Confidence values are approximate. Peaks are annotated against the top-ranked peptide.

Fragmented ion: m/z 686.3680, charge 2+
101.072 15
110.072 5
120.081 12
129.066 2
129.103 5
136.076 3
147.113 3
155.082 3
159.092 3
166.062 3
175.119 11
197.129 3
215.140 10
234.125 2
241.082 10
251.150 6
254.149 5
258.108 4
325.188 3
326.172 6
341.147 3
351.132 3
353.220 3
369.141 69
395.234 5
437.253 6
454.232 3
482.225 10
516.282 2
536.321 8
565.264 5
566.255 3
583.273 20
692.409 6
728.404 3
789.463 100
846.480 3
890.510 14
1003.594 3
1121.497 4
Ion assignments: y1 175.119 | y3 437.253 | y4 536.321 | y6 692.409 | y7 789.463 | y7^2 395.234 | y8 890.510 | y9 1003.594 | b2 241.082 | b3 369.141 | b4 482.225 | b5 583.273 | b3-H2O 351.132 | b5-H2O 565.264 | a3 341.147 | a4 454.232 | internal-PG 155.082 | internal-LT-H2O 197.129 | internal-LT 215.140 | internal-PGV 254.149 | internal-EQ 258.108 | internal-PGVV 353.220 | internal-PGVVY 516.282 | imm Q 101.072 | imm Y 136.076
Ranked matches:
- (pyro)-QEQLTPGVVYVR, firm
Molecular formula: C62H98N16O19 | Precursor mass error: +1.5 ppm | Explained intensity: 83% | Protein match: MKI67 FHA domain-interacting nucleolar phosphoprotein (NIFK, Q9BYG3)

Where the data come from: Taxon: Homo sapiens. Recorded for this sample: treatment: SP1 motif DNA; method: label-free; digestion: trypsin and LysC. Protein cleavage by trypsin. Fragment ions were generated by HCD.